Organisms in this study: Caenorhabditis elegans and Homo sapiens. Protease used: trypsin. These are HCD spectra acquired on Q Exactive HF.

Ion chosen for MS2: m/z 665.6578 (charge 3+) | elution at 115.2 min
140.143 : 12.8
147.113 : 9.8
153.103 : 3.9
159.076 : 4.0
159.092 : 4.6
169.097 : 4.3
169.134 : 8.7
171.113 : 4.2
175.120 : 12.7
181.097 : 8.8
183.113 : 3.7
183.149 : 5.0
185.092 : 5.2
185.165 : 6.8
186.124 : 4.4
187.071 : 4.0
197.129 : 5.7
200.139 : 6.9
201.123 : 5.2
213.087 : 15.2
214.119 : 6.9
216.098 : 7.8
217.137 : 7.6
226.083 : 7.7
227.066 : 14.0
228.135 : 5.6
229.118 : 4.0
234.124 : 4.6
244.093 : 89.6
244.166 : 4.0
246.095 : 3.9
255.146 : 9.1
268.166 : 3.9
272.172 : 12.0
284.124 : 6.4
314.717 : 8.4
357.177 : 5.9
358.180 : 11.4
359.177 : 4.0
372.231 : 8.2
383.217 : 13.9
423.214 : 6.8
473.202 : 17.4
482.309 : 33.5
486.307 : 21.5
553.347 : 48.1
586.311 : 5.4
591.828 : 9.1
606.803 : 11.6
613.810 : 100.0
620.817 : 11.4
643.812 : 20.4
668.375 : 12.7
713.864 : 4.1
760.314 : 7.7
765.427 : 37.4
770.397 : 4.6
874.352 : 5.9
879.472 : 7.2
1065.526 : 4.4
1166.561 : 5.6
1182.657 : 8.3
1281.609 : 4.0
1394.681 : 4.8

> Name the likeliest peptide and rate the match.
DQIPM[Oxidation]LDTGENPDAPLPR
Match probability: 99%

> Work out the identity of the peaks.
internal TG 159.08; internal AP 169.10; y1 175.12; internal PD-CO 185.09; internal GE 187.07; internal LD-CO 201.12; internal PD 213.09; a2 216.10; b2-H2O 226.08; b2-NH3 227.07; internal LD 229.12; b2 244.09; y2-NH3 255.15; y2 272.17; internal PDA 284.12; b3 357.18; internal IPM[Oxidation] 358.18; y7++ 383.22; y4 482.31; y5 553.35; y6 668.38; y7 765.43; y8 879.47; y10 1065.53; y12 1281.61; y13 1394.68

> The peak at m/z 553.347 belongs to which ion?
The ion observed at m/z 553.347 is y5. It represents the last 5 residues (APLPR), charge 1+.

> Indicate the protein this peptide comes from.
V-type proton ATPase 116 kDa subunit a 1 (unc-32, P30628, Caenorhabditis elegans), residues 87 to 104.

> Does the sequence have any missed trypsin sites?
The peptide contains none.

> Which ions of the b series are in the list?
b2 and b3.